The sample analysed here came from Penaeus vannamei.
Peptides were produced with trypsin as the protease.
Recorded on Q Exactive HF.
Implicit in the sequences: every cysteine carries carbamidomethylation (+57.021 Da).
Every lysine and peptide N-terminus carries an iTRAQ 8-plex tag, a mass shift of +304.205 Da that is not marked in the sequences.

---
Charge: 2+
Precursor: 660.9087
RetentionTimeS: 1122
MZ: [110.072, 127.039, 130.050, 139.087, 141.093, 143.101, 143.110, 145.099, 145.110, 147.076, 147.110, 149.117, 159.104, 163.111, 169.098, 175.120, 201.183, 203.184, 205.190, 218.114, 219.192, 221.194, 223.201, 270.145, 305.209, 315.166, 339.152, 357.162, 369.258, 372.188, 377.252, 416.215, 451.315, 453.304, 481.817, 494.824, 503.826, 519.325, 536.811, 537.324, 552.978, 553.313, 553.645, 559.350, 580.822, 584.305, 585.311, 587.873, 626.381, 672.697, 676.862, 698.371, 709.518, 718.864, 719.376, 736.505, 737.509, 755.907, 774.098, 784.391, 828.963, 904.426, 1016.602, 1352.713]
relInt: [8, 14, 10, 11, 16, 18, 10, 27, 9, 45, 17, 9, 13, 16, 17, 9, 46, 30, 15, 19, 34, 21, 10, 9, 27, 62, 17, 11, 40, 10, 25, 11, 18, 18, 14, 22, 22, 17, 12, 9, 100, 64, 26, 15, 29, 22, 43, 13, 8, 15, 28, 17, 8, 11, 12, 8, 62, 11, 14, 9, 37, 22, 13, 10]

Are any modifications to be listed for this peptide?
No, none.

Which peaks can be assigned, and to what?
147.08 = y1 | 218.11 = y2 | 315.17 = y3 | 416.22 = y4 | 584.31 = y6 | 737.51 = b1 | 503.83 = b4(2+) | 587.87 = b6(2+) | 130.05 = y1-NH3 | 494.82 = b4-H2O(2+) | 709.52 = a1 | 270.15 = internal PAT

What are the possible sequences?
KPATPAQ
Probability: 98%

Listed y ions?
y1, y2, y3, y4 and y6.